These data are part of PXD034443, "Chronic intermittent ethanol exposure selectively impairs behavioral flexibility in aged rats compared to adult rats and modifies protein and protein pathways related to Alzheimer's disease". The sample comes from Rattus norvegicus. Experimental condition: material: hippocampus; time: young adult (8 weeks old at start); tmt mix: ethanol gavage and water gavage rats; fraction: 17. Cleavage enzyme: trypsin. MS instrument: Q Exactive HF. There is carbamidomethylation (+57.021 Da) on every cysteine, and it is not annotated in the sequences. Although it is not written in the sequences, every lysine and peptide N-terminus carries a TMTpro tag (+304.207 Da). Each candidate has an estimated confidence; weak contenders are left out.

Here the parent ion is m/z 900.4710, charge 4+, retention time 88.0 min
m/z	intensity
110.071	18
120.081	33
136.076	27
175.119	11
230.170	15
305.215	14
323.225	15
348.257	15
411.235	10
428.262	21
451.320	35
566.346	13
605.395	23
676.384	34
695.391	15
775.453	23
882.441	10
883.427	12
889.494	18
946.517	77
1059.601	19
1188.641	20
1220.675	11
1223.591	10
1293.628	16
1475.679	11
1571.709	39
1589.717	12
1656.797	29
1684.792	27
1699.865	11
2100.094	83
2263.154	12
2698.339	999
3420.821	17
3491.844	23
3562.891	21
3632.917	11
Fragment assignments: y1 +K (451.32); y2 +D (566.35); y3 +E (695.39); b3 +ELE (676.38); b4 +V (775.45); b5 +N (889.49); b6 +G (946.52); b7 +I (1059.60); b8 +E (1188.64); imm(F) (120.08); imm(Y) (136.08); tag ion (305.22)
Assignment: ELEVNGIEFYPQKEFDEDLEDK
How sure: fairly confident, 90%
PTMs: only the fixed ones; Calculated monoisotopic mass: 3597.8548 Da; Intensity explained: 18%; Bond coverage: 9 of 21; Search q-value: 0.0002; Measured neutral mass: 3597.855 Da; Residues whose order the peaks leave open: E1-E3, F9-L19